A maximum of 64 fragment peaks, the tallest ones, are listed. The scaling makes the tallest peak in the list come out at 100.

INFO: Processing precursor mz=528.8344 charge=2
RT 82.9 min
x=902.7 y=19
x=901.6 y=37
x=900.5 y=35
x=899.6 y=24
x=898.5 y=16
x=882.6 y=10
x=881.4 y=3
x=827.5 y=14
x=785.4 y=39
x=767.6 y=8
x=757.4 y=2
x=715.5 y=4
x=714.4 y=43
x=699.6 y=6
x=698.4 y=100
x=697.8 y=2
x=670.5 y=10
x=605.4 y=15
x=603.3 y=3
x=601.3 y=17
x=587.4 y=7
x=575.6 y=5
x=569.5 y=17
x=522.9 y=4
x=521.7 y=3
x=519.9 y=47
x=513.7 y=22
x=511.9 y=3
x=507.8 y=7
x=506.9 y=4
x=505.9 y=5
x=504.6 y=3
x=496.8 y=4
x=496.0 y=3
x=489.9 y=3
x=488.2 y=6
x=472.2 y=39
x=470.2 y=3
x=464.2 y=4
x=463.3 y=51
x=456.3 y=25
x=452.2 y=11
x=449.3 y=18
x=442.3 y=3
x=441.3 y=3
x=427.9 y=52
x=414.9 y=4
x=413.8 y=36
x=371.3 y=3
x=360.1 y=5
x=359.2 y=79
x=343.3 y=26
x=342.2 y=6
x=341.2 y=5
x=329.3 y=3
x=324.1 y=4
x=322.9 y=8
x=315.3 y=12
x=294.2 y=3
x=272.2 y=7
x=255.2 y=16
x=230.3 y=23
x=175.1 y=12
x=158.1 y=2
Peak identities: 175.1 y1 +R, 272.2 y2 +P, 359.2 y3 +S, 488.2 y4 +E, 601.3 y5 +I, 714.4 y6 +I, 343.3 b1 +[+229.1629]-L, 456.3 b2 +I, 569.5 b3 +I, 698.4 b4 +E, 785.4 b5 +S, 882.6 b6 +P, 158.1 y1-NH3, 255.2 y2-NH3, 341.2 y3-H2O, 342.2 y3-NH3, 470.2 y4-H2O, 767.6 b5-H2O, 315.3 a1, 670.5 a4, 519.9 parent-H2O²⁺, 360.1 y3 iso1, 699.6 b4 iso1, 715.5 y6 iso1
Best match: [+229.1629]-LIIESPR
P(correct): 0.99
Modifications: a TMT 6/10/11-plex tag on the N-terminus; Calculated monoisotopic mass: 1055.6542 Da; Share of listed intensity explained: 50%; Source protein: DNA sliding clamp PCNA (PAPYR_8412, A0ABQ8UAP4); Residues: 101-107; Protein's organism: Paratrimastix pyriformis; Observed mass: 1055.654 Da; Order not fixed by the main ion series: none

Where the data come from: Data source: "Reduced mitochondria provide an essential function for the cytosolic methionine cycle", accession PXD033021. Material from Paratrimastix pyriformis was analysed. The digest was prepared with trypsin. Instrument: Orbitrap Fusion (fragmentation by CID). Expect fragment mass errors of up to 0.5 m/z.